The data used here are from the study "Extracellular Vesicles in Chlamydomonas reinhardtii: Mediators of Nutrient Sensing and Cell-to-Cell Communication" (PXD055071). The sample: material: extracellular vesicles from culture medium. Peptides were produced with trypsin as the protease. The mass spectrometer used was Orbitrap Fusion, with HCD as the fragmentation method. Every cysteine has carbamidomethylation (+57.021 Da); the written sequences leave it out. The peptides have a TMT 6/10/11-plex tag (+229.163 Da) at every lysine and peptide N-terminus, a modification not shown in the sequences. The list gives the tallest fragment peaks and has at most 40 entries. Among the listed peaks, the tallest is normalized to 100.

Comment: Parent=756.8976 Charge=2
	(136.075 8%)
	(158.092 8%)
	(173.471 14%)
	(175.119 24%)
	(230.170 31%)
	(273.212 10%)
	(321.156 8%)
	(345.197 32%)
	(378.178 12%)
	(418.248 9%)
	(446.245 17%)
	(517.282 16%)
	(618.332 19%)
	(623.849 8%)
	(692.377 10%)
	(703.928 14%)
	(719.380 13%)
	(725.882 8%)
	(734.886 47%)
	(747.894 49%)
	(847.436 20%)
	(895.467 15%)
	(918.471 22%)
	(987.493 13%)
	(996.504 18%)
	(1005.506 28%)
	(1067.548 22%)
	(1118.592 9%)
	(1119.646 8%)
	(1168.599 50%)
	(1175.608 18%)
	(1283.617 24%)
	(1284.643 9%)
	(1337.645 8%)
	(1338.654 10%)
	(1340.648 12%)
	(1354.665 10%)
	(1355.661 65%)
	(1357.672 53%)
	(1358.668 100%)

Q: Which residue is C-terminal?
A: Arginine, symbol R.

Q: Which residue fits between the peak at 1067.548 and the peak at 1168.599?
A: Difference 101.051, in line with threonine (T) (residue mass 101.048).

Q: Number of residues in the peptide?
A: The peptide is 12 residues long.

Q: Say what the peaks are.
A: 136.075 [Imm-Y] | 158.092 [y1-NH3] | 175.119 [y1] | 230.170 [intact tag] | 321.156 [y2-NH3] | 345.197 [b1] | 378.178 [y3-NH3] | 418.248 [a2] | 446.245 [b2] | 517.282 [b3] | 618.332 [b4] | 719.380 [b5] | 747.894 [parent-H2O(2+)] | 847.436 [b6] | 895.467 [y8] | 918.471 [b7] | 987.493 [b8-H2O] | 996.504 [y9] | 1005.506 [b8] | 1067.548 [y10] | 1118.592 [b9] | 1168.599 [y11] | 1175.608 [b10]

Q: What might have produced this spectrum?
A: DTATTQASLGYR, 0.99

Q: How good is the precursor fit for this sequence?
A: Taking 756.8964 as the calculated m/z, the error equals +1.6 ppm.